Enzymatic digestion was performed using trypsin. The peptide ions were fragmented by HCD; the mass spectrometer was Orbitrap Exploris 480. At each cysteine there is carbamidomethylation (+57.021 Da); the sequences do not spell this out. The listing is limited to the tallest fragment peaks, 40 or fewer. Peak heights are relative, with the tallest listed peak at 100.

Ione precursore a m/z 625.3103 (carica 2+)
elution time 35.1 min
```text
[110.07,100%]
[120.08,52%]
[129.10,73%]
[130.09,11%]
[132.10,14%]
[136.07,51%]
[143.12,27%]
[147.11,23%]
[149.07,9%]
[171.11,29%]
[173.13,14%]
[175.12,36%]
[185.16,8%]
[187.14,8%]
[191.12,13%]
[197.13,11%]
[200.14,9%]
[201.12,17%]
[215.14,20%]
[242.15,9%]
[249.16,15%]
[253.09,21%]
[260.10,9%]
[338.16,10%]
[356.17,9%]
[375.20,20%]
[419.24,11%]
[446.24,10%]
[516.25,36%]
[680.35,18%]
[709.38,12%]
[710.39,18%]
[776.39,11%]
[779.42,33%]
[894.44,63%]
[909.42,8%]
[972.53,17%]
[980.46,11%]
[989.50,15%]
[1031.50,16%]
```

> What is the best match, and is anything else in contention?
AFHDVNFMLR, very high

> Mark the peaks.
175.12	y(1)
419.24	y(3)
680.35	y(5)
779.42	y(6)
894.44	y(7)
1031.50	y(8)
516.25	y(8)^2
356.17	b(3)
338.16	b(3)-H2O
191.12	a(2)
253.09	internal HD
110.07	Imm-H
120.08	Imm-F

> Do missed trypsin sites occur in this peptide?
None.

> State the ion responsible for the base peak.
At m/z 110.07 the ion is Imm-H, which denotes the immonium ion of histidine.